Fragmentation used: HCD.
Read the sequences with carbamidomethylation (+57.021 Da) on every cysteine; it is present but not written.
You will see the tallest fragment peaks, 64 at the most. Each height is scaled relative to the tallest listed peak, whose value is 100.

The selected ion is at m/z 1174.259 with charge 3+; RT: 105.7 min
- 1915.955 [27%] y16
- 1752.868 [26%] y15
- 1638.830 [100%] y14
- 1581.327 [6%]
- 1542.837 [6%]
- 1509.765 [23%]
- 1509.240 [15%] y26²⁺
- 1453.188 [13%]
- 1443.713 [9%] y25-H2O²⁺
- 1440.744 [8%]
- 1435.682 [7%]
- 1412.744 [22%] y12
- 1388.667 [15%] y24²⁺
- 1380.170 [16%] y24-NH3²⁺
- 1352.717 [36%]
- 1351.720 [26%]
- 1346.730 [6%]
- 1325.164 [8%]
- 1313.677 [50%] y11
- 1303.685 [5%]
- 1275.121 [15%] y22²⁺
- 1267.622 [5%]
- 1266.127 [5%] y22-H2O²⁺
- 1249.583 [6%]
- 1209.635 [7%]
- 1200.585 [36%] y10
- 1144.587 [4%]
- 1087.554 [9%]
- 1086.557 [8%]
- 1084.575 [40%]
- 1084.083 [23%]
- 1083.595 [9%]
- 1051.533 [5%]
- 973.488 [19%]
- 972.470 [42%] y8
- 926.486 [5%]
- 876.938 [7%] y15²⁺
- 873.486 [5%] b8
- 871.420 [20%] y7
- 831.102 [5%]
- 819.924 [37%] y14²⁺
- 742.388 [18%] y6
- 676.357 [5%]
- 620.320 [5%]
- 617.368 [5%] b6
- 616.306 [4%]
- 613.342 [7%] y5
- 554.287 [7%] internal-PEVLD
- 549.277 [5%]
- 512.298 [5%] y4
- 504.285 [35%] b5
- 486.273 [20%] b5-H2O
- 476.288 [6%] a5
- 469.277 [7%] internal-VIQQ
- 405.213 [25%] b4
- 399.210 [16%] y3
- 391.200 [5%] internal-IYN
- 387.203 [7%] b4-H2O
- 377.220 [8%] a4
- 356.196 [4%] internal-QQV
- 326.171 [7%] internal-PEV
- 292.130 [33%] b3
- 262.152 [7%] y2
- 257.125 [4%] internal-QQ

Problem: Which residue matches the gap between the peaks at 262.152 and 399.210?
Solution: The spacing comes out at 137.058. That corresponds to histidine (H), residue mass 137.059.

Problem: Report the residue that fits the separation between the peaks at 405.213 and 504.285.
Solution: The observed gap, 99.072, agrees with the residue mass of valine (V), 99.068.

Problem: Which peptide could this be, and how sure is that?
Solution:
* SFGLVIQQVFDNGSIYNPEVLDITEETLHSR (99%)

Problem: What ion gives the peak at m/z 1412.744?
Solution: What appears at m/z 1412.744 is y12, namely the last 12 residues (VLDITEETLHSR), charge 1+.

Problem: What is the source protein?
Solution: Large ribosomal subunit protein uL10 (RPLP0, P05388), residues 184 to 214.